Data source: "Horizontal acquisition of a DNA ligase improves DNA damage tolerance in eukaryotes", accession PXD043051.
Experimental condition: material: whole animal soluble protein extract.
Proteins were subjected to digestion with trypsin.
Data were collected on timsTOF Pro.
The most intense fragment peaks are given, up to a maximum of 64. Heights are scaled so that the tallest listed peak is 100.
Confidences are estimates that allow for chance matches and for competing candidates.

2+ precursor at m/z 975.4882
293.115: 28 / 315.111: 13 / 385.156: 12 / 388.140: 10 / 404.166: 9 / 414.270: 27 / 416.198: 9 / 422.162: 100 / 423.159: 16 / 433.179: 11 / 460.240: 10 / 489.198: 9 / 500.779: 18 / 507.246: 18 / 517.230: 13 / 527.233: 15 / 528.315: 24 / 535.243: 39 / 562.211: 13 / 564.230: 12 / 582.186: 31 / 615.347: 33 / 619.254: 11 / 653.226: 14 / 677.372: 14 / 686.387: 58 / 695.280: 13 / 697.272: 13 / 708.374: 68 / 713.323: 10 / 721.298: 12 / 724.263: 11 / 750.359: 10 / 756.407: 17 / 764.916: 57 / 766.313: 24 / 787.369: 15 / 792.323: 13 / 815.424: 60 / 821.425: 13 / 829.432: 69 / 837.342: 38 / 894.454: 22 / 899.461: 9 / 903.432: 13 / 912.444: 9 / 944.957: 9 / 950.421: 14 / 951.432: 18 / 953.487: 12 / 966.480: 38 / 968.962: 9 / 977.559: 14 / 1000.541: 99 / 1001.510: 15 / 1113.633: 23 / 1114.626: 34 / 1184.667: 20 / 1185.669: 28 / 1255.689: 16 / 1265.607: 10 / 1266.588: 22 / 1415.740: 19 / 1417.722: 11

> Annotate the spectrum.
- 293.115: b2
- 414.270: y4
- 416.198: internal-IC(cam)AA
- 422.162: b3
- 500.779: y9++
- 507.246: a4
- 517.230: b4-H2O
- 528.315: y5
- 535.243: b4
- 615.347: y6
- 686.387: y7
- 695.280: b5
- 708.374: y13++
- 756.407: y14-NH3++
- 764.916: y14++
- 766.313: b6
- 815.424: y8
- 829.432: y15++
- 837.342: b7
- 950.421: b8
- 966.480: prec-H2O++
- 1000.541: y9
- 1113.633: y10
- 1184.667: y11
- 1185.669: y11 isotope
- 1255.689: y12
- 1415.740: y13

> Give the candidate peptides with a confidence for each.
YEEIC(cam)AAIK(cam)EASNGPLK
Probability correct: 90%
Next best: none in contention

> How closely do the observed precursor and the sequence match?
A theoretical m/z of 975.4855 puts the error at +2.8 ppm.

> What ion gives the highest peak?
The peak at m/z 422.162 is b3: the first 3 residues (YEE), charge 1+.

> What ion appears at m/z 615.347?
The ion y6 gives the peak at m/z 615.347; it corresponds to the last 6 residues (SNGPLK), charge 1+.